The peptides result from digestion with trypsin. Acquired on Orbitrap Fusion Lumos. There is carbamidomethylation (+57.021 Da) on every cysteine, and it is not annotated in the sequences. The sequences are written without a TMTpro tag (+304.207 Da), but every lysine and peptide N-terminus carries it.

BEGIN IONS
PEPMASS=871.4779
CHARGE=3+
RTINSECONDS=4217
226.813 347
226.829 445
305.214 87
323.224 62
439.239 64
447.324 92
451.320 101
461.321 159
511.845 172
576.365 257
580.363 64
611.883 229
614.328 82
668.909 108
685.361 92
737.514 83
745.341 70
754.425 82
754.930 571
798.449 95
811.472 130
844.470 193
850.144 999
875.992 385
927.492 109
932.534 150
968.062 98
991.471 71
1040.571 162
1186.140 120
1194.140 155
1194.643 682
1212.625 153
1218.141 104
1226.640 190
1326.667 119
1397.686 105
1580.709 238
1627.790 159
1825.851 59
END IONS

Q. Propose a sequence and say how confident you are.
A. KALTEANGDIELAIENM(+15.99)R, probability 99%

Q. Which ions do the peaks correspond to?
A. 850.144 p-CH4SO^3; 754.930 b9^2; 875.992 b11^2; 576.365 b5^2; 611.883 b6^2; 511.845 b4^2; 1040.571 y9-CH4SO; 461.321 b3^2; 1627.790 y15-CH4SO; 1212.625 y11-CH4SO; 932.534 b12^2; 811.472 b10^2; 1326.667 y12-CH4SO; 927.492 y8-CH4SO; 668.909 b7^2; 798.449 y7-CH4SO; 685.361 y6-CH4SO; 305.214 tag ion; 737.514 b1; 614.328 y5-CH4SO